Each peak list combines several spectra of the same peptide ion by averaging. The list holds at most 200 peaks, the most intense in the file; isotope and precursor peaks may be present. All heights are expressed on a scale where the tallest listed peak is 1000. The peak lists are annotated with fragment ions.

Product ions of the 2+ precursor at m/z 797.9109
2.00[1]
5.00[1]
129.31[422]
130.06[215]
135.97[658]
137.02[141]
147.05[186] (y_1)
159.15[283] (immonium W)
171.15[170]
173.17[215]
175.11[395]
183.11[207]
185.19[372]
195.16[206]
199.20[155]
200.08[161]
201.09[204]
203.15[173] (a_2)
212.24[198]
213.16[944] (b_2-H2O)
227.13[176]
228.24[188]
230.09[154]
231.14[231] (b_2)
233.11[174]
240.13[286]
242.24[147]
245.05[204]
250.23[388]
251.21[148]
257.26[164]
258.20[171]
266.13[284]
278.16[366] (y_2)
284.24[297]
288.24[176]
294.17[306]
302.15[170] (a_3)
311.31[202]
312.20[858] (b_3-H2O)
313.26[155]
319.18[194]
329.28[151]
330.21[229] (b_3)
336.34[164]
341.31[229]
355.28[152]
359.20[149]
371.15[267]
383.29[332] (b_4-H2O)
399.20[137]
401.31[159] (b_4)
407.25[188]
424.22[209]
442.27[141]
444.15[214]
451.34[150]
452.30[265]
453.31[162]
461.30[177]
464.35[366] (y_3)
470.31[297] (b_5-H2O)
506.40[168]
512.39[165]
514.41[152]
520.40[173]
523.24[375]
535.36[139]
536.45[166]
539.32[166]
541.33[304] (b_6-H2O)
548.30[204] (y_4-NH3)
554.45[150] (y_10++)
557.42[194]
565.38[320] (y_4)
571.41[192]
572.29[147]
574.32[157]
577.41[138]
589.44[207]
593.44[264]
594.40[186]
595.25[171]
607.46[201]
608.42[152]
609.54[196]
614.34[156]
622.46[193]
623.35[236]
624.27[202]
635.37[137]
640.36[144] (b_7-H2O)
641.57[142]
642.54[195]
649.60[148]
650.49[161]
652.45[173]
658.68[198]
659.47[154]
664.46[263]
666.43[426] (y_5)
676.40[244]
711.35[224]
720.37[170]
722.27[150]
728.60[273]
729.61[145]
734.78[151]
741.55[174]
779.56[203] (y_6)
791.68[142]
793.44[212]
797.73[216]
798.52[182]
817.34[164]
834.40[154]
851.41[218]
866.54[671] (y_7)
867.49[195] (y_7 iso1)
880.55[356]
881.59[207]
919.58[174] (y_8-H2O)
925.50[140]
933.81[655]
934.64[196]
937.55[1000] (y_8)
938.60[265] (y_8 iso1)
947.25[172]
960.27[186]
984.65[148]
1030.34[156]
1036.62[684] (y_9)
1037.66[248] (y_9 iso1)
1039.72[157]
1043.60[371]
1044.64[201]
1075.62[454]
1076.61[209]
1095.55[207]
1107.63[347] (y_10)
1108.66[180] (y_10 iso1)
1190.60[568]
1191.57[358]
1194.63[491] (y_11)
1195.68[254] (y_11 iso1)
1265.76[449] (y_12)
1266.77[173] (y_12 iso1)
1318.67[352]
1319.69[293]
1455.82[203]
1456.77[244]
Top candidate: ETVASAVASLTTWMK (0.99)
Calculated monoisotopic mass: 1593.8072 Da; Intensity explained: 31%; Order not fixed by the main ion series: E1-T2

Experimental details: Origin (species): Zea mays. How were the ions fragmented? By HCD. MS2 resolution: low (0.5 m/z tolerance).